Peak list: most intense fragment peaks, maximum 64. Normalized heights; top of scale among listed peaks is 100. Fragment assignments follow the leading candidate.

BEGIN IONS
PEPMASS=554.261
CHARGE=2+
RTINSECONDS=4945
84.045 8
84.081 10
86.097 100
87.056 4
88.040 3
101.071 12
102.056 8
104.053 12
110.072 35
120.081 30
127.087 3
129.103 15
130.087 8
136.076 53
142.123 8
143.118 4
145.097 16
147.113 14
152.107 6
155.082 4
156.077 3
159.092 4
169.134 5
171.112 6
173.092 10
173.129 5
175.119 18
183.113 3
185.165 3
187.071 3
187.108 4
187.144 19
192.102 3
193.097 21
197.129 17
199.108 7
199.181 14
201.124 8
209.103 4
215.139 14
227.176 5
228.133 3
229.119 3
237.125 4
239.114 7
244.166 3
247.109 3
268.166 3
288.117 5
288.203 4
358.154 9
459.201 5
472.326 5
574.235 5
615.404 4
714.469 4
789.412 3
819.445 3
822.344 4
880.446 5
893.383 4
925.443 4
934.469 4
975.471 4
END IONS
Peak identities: 358.154 is y3+, 459.201 is y4+, 822.344 is y7+, 893.383 is y8+, 215.139 is b2+, 197.129 is b2-H2O+, 268.166 is b3-H2O+, 187.144 is a2+, 145.097 is TA-CO internal, 155.082 is TA-H2O internal, 173.092 is TA internal, 209.103 is HA internal, 239.114 is TH internal, 86.097 is imm(L/I), 88.040 is imm(D), 104.053 is imm(M), 110.072 is imm(H), 120.081 is imm(F)
Candidate: LTATFDTHAM [favoured, 80%]

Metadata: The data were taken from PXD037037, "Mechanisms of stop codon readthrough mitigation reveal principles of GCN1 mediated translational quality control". Species listed for the study: Caenorhabditis elegans and Homo sapiens. Digestion: trypsin. The instrument in this experiment was Q Exactive HF; ions were fragmented by HCD.